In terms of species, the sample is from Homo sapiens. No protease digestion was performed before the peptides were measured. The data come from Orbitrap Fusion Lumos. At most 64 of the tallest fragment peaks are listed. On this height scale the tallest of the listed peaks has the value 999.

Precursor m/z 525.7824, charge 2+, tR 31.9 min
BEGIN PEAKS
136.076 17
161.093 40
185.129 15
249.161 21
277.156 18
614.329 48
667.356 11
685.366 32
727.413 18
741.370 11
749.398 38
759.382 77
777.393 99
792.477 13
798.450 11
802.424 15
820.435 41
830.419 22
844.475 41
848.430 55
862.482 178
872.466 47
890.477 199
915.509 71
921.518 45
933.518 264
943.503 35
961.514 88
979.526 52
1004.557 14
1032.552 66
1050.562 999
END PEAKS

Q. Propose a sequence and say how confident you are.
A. {"EERAKYLAA": 0.99}

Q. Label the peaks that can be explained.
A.
p	1050.562
a(8)	933.518
b(7)	890.477
a(7)	862.482
b(6)	777.393
b(8)	961.514
b(6)-18	759.382
b(5)	614.329
b(7)-18	872.466
y(8)	921.518
y(2)	161.093
a(6)	749.398
b(8)-18	943.503
imm(Y)	136.076
y(7)	792.477

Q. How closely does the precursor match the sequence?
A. Error -0.3 ppm vs. calculated m/z 525.7826.

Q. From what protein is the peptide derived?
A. MAP7 domain-containing protein 1 (MAP7D1, Q3KQU3), residues 147 to 155.

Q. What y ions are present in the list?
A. y2, y7 and y8.